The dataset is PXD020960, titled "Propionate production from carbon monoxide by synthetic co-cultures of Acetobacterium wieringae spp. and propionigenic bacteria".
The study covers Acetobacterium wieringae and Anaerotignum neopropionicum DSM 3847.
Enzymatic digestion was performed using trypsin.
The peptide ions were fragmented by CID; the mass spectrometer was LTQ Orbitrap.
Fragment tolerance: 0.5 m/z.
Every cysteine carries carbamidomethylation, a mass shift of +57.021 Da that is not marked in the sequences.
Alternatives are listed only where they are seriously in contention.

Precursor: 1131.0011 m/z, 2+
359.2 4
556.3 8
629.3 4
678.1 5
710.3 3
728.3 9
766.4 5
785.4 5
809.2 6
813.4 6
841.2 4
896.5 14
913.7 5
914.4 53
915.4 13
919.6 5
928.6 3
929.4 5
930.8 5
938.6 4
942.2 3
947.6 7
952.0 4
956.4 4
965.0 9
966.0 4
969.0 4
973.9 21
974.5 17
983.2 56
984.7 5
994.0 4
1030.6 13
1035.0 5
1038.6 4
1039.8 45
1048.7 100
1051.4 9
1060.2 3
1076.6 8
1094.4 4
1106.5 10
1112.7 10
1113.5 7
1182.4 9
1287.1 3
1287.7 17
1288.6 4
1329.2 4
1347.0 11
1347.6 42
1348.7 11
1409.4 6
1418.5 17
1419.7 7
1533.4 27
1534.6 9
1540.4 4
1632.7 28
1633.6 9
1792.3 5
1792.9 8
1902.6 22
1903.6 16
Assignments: 359.2 (b3+) | 629.3 (y5+) | 728.3 (y6+ or b7+) | 785.4 (b8+) | 896.5 (b9-H2O+) | 914.4 (b9+) | 915.4 (b9+ M+1) | 947.6 (b17++) | 956.4 (y8-H2O+) | 974.5 (y8+) | 983.2 (b18++) | 1048.7 (b19++) | 1106.5 (b11-H2O+) | 1287.7 (b12+) | 1288.6 (b12+ M+1) | 1347.6 (y11+) | 1348.7 (y11+ M+1) | 1418.5 (b13+) | 1419.7 (b13+ M+1) | 1533.4 (y13+ or b14+) | 1632.7 (b15+) | 1633.6 (b15+ M+1) | 1792.9 (b16+) | 1902.6 (y17+) | 1903.6 (y17+ M+1)
Rank 1: TKEPGSQGEPLYMDVCTAMF
Assignment confidence: firm
Modifications: only the fixed ones | Formula: C97H149N23O33S3 | Calculated mass: 2259.9850 Da | Intensity explained: 64% | Backbone bonds with an ion: 10 of 19 | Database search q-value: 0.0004 | Source protein: Pyruvate:ferredoxin oxidoreductase (nifJ_3, A0A136WEC6) | Protein positions: 330-349 | Taxon: Anaerotignum neopropionicum | Neutral mass: 2259.988 Da | Stretches of unproven order: T1-E3, P4-G8, P10-Y12, D14-V15